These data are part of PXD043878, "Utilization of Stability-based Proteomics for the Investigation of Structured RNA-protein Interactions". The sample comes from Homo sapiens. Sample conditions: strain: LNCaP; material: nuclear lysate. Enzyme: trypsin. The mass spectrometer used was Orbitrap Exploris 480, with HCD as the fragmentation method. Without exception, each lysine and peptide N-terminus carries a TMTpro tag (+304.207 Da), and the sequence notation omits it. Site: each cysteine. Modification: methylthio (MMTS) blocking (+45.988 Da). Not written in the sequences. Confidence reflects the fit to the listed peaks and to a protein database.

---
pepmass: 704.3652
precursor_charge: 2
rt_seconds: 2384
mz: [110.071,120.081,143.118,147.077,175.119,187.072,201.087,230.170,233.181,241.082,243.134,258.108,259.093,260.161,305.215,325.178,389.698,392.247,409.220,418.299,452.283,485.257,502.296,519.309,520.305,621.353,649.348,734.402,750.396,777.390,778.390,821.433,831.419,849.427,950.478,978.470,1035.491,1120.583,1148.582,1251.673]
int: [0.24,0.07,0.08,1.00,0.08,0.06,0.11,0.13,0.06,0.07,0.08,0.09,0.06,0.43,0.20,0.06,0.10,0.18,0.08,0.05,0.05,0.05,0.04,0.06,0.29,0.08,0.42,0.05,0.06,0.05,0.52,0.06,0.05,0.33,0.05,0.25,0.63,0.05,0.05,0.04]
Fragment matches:
ion	m/z
y1	147.077
b7	1035.491
b4	778.390
y2	260.161
b3	649.348
b5	849.427
b2	520.305
b6	978.470
tag ion	305.215
b1	392.247
internal EA	201.087
internal QE	258.108
y2-NH3	243.134
a3	621.353
internal EE-H2O	241.082
a4	750.396
internal EG	187.072
a5	821.433
internal EE	259.093
b5-H2O	831.419
a6	950.478
a8	1120.583
b8	1148.582
b2-H2O	502.296
Best hit: SQEEAEGILQ, 99%
Formula: C53[13C]7H99N13[15N]2O23; Precursor mass error: -3.9 ppm; Share of listed intensity explained: 80%; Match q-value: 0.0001; Source protein: LIM and calponin homology domains-containing protein 1 (LIMCH1, Q9UPQ0); Protein positions: 435-444; Species: Homo sapiens; Precursor neutral mass: 1406.716 Da